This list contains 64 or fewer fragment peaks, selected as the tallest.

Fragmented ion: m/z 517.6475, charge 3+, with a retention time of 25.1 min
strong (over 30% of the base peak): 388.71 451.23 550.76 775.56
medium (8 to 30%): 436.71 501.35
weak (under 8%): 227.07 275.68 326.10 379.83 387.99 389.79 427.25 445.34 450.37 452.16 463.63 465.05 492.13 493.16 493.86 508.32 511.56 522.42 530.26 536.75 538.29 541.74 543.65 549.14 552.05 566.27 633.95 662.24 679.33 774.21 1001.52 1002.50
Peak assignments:
451.23  y1 +K[iTRAQ8plex]
275.68  y2++ +V
679.33  y3 +E
445.34  y5++ +LP
662.24  b3 +[iTRAQ8plex]-ELD
775.56  b4 +L
1001.52  b6 +PE
501.35  b6++
550.76  b7++ +V
541.74  b7-H2O++
388.71  y4++ or b4++
452.16  y1 isotope
1002.50  b6 isotope
Interpretation: [iTRAQ8plex]-ELDLPEVK[iTRAQ8plex]
Estimated probability: 0.99
Mods: an iTRAQ 8-plex tag on the N-terminus and an iTRAQ 8-plex tag on K8; Precursor mass error: +1.9 ppm; Bond coverage: 5 of 7; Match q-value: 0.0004; Observed mass: 1549.921 Da; Order not shown by the fragments: E1-D3

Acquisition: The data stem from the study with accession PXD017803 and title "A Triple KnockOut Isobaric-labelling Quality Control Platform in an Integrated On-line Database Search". The biological source of the sample is Saccharomyces cerevisiae. Protease used: trypsin. Fragmentation = CID. MS2 resolution: low (0.5 m/z tolerance).